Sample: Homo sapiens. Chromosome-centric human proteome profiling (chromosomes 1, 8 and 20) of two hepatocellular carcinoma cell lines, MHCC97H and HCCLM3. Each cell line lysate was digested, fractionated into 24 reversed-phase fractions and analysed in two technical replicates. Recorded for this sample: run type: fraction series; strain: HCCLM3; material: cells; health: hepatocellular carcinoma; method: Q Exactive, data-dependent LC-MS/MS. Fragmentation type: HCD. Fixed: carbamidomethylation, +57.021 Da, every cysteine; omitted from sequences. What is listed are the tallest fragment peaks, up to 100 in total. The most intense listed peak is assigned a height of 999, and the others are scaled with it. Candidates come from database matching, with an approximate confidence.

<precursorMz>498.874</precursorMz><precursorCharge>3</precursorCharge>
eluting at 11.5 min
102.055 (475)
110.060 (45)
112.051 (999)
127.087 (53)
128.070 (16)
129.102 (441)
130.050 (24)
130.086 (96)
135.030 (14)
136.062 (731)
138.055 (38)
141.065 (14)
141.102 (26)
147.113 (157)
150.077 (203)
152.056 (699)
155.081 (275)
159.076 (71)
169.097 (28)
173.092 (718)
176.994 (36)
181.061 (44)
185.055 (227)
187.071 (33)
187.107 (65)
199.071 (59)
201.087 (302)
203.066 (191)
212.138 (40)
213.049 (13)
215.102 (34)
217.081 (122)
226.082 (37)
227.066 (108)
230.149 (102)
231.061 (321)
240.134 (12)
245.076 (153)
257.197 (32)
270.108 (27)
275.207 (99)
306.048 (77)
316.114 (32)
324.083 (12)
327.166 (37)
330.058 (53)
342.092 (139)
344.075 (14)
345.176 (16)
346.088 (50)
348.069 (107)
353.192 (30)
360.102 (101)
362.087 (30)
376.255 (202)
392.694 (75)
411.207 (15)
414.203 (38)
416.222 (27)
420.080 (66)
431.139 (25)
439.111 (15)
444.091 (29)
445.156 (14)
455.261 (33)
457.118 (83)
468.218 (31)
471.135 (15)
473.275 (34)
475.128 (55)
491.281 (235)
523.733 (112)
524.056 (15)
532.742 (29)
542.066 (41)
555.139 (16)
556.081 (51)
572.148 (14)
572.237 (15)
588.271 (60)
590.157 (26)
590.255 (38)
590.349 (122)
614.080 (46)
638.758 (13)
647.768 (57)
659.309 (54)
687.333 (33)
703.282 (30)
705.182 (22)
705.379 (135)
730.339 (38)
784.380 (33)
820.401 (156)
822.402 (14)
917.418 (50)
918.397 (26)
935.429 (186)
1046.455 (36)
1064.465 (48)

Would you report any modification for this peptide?
No modifications to list.

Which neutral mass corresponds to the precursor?
1493.600 Da, where the mass equals 3 times (m/z − 1.00728).

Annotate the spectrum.
147.113: y(1)
275.207: y(2)
376.255: y(3)
491.281: y(4)
590.349: y(5)
705.379: y(6)
353.192: y(6)++
820.401: y(7)
935.429: y(8)
468.218: y(8)++
1064.465: y(9)
532.742: y(9)++
590.255: y(10)++
647.768: y(11)++
201.087: b(2)
316.114: b(3)
431.139: b(4)
129.102: y(1)-H2O
130.086: y(1)-NH3
257.197: y(2)-H2O
473.275: y(4)-H2O
917.418: y(8)-H2O
918.397: y(8)-NH3
1046.455: y(9)-H2O
523.733: y(9)-H2O++
638.758: y(11)-H2O++
703.282: y(12)-H2O++
173.092: a(2)
327.166: DTK-H2O internal
342.092: EDD-H2O internal
345.176: DTK internal
346.088: DDD internal
360.102: EDD internal
445.156: DDDV internal
475.128: DDED internal
102.055: Imm-E

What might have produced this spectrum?
AEDDEDDDVDTKK (prob. 99%)